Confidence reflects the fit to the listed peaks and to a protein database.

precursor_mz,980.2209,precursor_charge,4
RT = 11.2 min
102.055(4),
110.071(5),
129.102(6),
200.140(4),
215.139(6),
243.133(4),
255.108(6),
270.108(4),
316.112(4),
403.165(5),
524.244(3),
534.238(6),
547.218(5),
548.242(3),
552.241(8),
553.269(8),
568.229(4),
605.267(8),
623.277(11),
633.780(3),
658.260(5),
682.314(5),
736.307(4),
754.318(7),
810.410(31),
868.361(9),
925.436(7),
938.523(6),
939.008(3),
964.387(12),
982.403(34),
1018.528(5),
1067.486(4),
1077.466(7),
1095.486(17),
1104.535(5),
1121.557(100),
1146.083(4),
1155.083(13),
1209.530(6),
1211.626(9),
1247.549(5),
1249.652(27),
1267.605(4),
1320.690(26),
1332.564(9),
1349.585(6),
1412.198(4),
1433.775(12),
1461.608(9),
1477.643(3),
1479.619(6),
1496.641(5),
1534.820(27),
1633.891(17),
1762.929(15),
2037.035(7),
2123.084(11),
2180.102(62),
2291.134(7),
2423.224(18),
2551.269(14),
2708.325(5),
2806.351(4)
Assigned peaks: 553.269 is y4 | 682.314 is y5 +E | 810.410 is y6 +K | 925.436 is y7 +D | 1121.557 is y9 +PV | 1249.652 is y10 +K | 1320.690 is y11 +A | 1433.775 is y12 +L | 1534.820 is y13 +T | 1633.891 is y14 +V | 1762.929 is y15 +E | 1018.528 is y17 2+ +C(+57.02)L | 2123.084 is y18 +S | 2180.102 is y19 +G | 1155.083 is y20 2+ +E | 1211.626 is y21 2+ +L | 2551.269 is y22 +E | 1412.198 is y25 2+ +NGT | 316.112 is b3 +EDA | 552.241 is b5 +VH | 623.277 is b6 +A | 754.318 is b7 +M | 868.361 is b8 +N | 982.403 is b9 +N | 1095.486 is b10 +L | 548.242 is b10 2+ | 1209.530 is b11 +N | 605.267 is b11 2+ | 633.780 is b12 2+ +G | 1496.641 is b14 +TE | 1104.535 is y9-NH3 | 2291.134 is y20-H2O | 2806.351 is y25-NH3 | 736.307 is b7-H2O | 964.387 is b9-H2O | 1349.585 is b13-H2O | 1479.619 is b14-NH3 | 102.055 is a1 | 524.244 is a5 | 1067.486 is a10 | 200.140 is int(AK) | 215.139 is int(TL) | 243.133 is int(EL) | 403.165 is int(C(+57.02)LE) | 110.071 is H immonium
Rank 1: EDAVHAMNNLNGTELEGSC(+57.02)LEVTLAKPVDKEQYSR - 99%
Mods: carbamidomethylation on C19
Calculated monoisotopic mass: 3916.8571 Da
Backbone bonds with an ion: 26 of 34
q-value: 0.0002
Measured neutral mass: 3916.854 Da

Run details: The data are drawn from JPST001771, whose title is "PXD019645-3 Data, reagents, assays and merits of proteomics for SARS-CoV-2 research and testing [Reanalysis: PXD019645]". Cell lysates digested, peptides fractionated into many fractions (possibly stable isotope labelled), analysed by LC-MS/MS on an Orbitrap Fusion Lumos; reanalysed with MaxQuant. The sample: material: cells. Digestion enzyme: trypsin. Source instrument: Orbitrap Fusion Lumos.